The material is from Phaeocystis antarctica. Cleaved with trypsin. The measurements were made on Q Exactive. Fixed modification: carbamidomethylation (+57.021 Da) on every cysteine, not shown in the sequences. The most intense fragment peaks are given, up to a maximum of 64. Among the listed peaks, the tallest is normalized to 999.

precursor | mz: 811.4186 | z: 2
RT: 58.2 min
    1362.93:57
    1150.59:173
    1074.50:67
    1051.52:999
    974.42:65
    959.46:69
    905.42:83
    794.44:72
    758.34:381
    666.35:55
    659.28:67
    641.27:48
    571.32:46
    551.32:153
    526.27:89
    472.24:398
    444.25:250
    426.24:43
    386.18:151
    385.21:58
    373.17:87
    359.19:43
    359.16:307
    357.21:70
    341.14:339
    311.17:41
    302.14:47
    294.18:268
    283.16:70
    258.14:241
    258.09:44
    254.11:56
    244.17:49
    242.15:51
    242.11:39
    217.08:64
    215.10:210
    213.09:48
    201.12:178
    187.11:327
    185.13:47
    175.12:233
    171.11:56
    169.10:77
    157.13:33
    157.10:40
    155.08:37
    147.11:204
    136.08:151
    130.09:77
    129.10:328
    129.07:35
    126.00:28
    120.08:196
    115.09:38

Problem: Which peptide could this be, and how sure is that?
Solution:
#1 DVSGLVPCKDSAVFK [high, 99%]

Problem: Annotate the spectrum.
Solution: 147.11 is y1, 294.18 is y2, 551.32 is y5, 666.35 is y6, 794.44 is y7, 1051.52 is y9, 526.27 is y9 2+, 1150.59 is y10, 215.10 is b2, 302.14 is b3, 359.16 is b4, 472.24 is b5, 129.10 is y1-H2O, 130.09 is y1-NH3, 341.14 is b4-H2O, 187.11 is a2, 444.25 is a5, 171.11 is int. GL, 258.09 is int. PC, 258.14 is int. SGL, 357.21 is int. VSGL, 373.17 is int. DSAV, 386.18 is int. PCK, 659.28 is int. PCKDSA, 120.08 is imm(F)

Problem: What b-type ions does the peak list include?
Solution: b2, b3, b4 and b5.

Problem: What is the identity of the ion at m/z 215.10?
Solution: What appears at m/z 215.10 is b2, namely the first 2 residues (DV), charge 1+.